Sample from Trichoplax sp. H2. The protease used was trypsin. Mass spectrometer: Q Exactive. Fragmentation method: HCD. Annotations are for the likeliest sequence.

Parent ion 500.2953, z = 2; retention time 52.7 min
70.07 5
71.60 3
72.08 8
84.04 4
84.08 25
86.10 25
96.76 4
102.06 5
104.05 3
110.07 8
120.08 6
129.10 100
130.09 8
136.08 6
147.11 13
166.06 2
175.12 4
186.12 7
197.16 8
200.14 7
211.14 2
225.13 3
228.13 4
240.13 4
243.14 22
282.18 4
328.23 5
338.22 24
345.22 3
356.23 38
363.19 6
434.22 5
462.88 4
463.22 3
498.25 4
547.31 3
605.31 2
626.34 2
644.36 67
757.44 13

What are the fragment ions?
147.11: y1 +K | 363.19: y3 +SE | 434.22: y4 +A | 547.31: y5 +L | 644.36: y6 +P | 757.44: y7 +L | 243.14: b3 +GGK | 356.23: b4 +L | 129.10: y1-H2O | 130.09: y1-NH3 | 626.34: y6-H2O | 225.13: b3-H2O | 338.22: b4-H2O | 328.23: a4 | 186.12: internal GK | 211.14: internal LP | 282.18: internal PLA | 498.25: internal PLASE | 70.07: imm P | 84.04: imm E-H2O | 84.08: imm K-NH3 | 86.10: imm L/I | 102.06: imm E

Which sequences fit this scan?
1. GGKLPLASEK, probability 0.99

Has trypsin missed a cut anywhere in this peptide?
Count: 1. Location: after K3.